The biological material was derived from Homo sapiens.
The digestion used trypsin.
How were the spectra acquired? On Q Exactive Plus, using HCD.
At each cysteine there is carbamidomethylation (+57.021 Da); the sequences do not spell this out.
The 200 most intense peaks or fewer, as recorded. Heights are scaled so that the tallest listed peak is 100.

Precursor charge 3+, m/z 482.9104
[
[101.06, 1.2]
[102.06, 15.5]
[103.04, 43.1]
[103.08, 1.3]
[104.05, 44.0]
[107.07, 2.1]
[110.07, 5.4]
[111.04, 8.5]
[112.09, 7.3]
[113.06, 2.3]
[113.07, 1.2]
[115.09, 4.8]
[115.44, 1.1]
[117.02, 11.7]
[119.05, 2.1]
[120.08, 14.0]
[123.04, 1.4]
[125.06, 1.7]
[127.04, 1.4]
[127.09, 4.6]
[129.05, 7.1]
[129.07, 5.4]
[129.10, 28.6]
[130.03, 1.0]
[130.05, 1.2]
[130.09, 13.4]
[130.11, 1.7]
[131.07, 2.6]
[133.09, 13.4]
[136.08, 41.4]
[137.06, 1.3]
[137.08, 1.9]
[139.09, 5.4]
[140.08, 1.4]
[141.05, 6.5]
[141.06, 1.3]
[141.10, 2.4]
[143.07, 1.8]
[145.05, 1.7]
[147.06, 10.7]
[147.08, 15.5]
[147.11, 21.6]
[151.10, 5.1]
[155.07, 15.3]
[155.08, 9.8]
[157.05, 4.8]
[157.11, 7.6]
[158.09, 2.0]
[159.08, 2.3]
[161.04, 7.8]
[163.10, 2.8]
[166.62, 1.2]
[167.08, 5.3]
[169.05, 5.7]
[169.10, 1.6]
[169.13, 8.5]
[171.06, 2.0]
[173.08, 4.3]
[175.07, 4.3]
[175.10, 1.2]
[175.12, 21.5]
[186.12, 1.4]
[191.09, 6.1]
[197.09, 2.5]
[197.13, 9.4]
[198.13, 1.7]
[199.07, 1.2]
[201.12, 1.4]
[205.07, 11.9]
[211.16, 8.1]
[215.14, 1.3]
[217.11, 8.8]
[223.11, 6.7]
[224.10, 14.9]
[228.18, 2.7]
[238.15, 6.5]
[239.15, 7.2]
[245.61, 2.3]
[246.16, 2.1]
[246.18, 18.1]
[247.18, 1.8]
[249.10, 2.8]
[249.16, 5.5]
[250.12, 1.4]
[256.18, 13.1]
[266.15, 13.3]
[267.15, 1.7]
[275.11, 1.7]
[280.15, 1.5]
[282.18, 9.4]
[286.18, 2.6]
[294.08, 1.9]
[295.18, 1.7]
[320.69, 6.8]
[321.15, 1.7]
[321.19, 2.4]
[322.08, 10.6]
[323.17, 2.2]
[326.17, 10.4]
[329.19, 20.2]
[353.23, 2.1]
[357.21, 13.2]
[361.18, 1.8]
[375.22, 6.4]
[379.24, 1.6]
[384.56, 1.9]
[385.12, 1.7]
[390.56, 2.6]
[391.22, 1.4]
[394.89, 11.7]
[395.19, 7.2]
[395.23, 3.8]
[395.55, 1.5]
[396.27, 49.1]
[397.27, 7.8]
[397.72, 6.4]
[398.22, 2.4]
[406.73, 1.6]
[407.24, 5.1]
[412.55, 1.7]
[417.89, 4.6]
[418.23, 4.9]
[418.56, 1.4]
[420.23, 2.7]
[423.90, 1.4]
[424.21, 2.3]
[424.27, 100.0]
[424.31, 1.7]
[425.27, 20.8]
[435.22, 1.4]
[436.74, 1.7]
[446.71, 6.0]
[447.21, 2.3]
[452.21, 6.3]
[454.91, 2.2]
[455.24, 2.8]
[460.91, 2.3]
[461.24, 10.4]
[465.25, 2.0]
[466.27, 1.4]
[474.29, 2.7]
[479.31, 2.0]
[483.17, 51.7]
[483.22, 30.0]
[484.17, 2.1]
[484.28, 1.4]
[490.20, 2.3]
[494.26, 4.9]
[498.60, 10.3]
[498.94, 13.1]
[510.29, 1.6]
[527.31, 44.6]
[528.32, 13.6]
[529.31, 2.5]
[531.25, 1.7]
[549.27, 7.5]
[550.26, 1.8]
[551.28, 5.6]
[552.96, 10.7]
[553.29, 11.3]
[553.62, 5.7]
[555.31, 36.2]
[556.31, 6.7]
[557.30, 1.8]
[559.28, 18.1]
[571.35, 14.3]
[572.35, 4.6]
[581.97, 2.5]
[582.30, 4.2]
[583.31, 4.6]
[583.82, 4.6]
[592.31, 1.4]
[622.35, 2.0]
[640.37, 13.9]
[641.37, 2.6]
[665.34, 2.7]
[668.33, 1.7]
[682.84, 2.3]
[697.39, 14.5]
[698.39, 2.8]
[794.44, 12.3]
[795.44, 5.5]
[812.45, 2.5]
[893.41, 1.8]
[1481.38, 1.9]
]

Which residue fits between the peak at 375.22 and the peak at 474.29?
It works out to 99.07, which fits valine (V) (residue mass 99.07).

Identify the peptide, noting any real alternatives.
RVPAMPGS(ph)PVEVK, probability 0.99

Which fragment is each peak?
immonium E 102.06, immonium M 104.05, immonium R-NH3 112.09, b2-NH3^2+ 120.08, y1-H2O 129.10, y1-NH3 130.09, y1 147.11, a2 228.18, b2-NH3 239.15, y2 246.18, y2 M+1 247.18, b2 256.18, y5^2+ 286.18, y6-H3PO4^2+ 320.69, y6-H3PO4^2+ M+1 321.19, PGS(ph) internal 322.08, PVE internal 326.17, b3 353.23, y3-H2O 357.21, y3 375.22, a4 396.27, a4 M+1 397.27, y8-H3PO4^2+ 397.72, b4-NH3 407.24, b4 424.27, b4 M+1 425.27, y8^2+ 446.71, y4 474.29, a5 527.31, a5 M+1 528.32, b5 555.31, b5 M+1 556.31, y5 571.35, y5 M+1 572.35, y6-H3PO4 640.37, y6-H3PO4 M+1 641.37, y7-H3PO4 697.39, y7-H3PO4 M+1 698.39, y8-H3PO4 794.44, y8-H3PO4 M+1 795.44

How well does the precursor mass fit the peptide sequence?
The theoretical m/z is 482.9107, which gives an error of -0.6 ppm.

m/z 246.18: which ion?
m/z 246.18 is due to y2, that is, the last 2 residues (VK), charge 1+.